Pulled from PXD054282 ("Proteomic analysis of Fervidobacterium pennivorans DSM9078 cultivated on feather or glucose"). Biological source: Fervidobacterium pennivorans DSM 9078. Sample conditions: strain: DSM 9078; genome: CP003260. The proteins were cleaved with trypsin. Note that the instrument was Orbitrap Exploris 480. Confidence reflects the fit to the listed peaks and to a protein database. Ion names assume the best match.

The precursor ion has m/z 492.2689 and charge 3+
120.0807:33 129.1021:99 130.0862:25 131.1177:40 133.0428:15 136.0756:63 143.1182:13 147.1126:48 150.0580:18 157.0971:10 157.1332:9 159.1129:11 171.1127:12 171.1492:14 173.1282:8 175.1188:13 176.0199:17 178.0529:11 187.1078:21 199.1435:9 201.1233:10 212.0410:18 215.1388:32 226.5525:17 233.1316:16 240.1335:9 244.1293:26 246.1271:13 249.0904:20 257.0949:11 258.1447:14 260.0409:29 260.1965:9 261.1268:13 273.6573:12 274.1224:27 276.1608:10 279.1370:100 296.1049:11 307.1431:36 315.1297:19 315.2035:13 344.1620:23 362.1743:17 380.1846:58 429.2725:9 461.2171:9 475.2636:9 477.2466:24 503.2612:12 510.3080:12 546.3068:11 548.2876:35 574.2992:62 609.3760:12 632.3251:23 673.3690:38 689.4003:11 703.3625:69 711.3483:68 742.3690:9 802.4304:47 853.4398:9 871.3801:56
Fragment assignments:
| m/z | ion |
|---|---|
| 129.1021 | y_1-18 |
| 703.3625 | y_6 |
| 574.2992 | b_6 |
| 147.1126 | y_1 |
| 802.4304 | y_7 |
| 673.3690 | b_7 |
| 130.0862 | y_1-17 |
| 632.3251 | y_5 |
| 315.1297 | int AEN |
| 258.1447 | y_2-18 |
| 609.3760 | b_7-64 |
| 546.3068 | a_6 |
| 461.2171 | b_5 |
Top candidate: M[Oxidation]KAGGIVVAENLEK [0.99]
PTMs: oxidation on M1; Elemental formula: C63H111N17O21S; Mass error: -0.8 ppm; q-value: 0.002; Species: Fervidobacterium pennivorans; Precursor neutral mass: 1473.785 Da
Likely co-fragmented peptide: IC[Carbamidomethyl]YAGLC[Carbamidomethyl]K [z=2] - b_2 274.1224, y_2 307.1431, y_4 477.2466, y_5 548.2876, y_6 711.3483, y_7 871.3801